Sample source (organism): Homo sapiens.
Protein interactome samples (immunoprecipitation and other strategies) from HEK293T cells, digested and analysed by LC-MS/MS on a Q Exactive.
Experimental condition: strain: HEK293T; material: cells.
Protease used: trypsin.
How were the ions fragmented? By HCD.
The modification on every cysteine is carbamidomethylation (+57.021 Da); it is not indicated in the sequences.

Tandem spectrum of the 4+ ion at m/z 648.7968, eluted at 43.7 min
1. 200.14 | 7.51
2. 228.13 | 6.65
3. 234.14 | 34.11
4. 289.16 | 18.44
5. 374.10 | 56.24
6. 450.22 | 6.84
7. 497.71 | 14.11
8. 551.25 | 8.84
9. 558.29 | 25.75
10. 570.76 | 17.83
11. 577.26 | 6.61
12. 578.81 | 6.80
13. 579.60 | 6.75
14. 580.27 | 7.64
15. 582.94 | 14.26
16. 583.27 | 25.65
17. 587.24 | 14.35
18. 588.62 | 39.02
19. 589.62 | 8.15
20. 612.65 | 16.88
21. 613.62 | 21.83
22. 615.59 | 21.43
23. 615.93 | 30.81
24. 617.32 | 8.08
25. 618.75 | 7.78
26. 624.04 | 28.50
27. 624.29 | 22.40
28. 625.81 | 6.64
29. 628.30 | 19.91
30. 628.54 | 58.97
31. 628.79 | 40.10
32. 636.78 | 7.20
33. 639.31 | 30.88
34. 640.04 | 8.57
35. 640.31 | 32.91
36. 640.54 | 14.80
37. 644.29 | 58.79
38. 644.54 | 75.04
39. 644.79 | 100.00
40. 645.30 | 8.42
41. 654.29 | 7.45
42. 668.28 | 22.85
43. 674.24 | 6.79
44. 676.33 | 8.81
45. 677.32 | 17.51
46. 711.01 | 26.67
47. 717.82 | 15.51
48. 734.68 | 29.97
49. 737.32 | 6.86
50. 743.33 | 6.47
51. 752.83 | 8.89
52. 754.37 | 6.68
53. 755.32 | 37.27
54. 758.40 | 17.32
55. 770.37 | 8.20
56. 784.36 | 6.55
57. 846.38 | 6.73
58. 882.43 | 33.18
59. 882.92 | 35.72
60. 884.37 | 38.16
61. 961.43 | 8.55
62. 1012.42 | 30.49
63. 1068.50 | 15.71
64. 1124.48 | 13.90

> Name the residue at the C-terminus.
The residue is lysine (K).

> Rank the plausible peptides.
QDM(ox)ATEHPQAEVVKQESSMSESK
Conf.: very high

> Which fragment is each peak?
234.14,y2
374.10,b3-NH3
450.22,y4
497.71,y9-H2O++
570.76,y10++
588.62,y16+++
618.75,b11-H2O++
644.29,precursor-H2O++++
644.54,precursor-NH3++++
644.79,precursor-NH3++++ isotope
668.28,y6
674.24,b6-H2O
677.32,y18+++
711.01,y19+++
717.82,b13-H2O++
734.68,y20+++
737.32,y7-H2O
755.32,y7
846.38,b15-NH3++
882.43,y16++
884.37,y8
1012.42,y9

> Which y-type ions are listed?
y2, y4, y6, y7, y8, y9, y10, y16, y18, y19 and y20.

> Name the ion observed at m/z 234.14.
Peak m/z 234.14 -> y2: the last 2 residues (SK), charge 1+.

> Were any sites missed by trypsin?
1, located after K14.